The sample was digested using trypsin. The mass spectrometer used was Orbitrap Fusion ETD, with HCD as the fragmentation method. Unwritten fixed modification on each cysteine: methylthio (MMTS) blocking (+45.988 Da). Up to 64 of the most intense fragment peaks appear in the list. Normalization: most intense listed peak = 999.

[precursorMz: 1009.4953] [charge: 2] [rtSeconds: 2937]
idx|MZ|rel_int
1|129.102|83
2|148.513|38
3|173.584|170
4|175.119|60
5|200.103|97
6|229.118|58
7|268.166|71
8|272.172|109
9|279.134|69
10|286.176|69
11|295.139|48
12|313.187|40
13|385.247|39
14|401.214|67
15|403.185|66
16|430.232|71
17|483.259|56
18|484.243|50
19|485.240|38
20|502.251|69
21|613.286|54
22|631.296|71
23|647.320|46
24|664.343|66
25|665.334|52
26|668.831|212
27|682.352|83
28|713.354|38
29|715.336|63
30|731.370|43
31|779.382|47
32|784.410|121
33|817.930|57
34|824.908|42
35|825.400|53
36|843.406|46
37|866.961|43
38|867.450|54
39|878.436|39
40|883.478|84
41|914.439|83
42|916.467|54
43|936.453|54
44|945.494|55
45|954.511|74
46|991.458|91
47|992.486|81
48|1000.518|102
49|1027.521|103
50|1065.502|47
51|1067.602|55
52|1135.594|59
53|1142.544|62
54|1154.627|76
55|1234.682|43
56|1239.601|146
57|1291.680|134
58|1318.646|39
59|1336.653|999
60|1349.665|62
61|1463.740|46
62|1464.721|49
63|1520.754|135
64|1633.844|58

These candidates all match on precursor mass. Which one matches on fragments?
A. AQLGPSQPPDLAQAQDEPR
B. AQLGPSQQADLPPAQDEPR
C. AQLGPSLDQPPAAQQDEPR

The answer is A.

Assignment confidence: secure
Annotated peaks: 175.119 [y1]; 200.103 [b2]; 229.118 [internal DL]; 268.166 [internal LGP]; 272.172 [y2]; 313.187 [b3]; 401.214 [y3]; 664.343 [b7-18]; 665.334 [b7-17]; 668.831 [y12^2+]; 682.352 [b7]; 715.336 [y6]; 824.908 [y15^2+]; 825.400 [y7-18]; 843.406 [y7]; 914.439 [y8]; 1027.521 [y9]; 1142.544 [y10]; 1239.601 [y11]; 1318.646 [y12-18]; 1336.653 [y12]; 1464.721 [y13]